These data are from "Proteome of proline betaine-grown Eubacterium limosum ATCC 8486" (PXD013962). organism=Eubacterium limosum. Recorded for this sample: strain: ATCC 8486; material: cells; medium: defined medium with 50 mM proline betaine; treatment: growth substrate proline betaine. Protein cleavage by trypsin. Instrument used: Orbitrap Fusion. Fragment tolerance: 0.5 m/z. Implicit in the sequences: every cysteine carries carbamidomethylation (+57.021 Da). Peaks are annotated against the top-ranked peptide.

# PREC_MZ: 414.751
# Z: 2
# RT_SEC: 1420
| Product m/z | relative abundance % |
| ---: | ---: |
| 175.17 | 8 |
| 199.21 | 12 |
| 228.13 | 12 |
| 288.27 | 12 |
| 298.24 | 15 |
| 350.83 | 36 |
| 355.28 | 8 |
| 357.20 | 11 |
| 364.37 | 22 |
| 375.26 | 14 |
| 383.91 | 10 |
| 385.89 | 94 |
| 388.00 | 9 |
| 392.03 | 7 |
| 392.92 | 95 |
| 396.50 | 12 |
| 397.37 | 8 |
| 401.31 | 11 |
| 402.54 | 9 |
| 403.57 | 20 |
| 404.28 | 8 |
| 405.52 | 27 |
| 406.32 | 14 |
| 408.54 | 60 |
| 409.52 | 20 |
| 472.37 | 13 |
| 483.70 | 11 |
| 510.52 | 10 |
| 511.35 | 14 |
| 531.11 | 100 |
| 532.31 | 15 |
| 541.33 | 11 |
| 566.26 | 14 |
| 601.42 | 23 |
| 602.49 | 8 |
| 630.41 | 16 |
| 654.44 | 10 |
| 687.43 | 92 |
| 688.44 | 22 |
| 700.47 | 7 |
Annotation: y1 = 175.17, y2 = 288.27, y3 = 401.31, y4 = 472.37, y5 = 601.42, y6 = 700.47, y6²⁺ = 350.83, b3 = 228.13, b4 = 357.20, b6 = 541.33, b7 = 654.44, y5 13C = 602.49
Best candidate: GAVEALIR
Match confidence: almost certain
Chemical formula: C36H65N11O11 | Calculated monoisotopic mass: 827.4865 Da | Residues the ladder does not order: G1-A2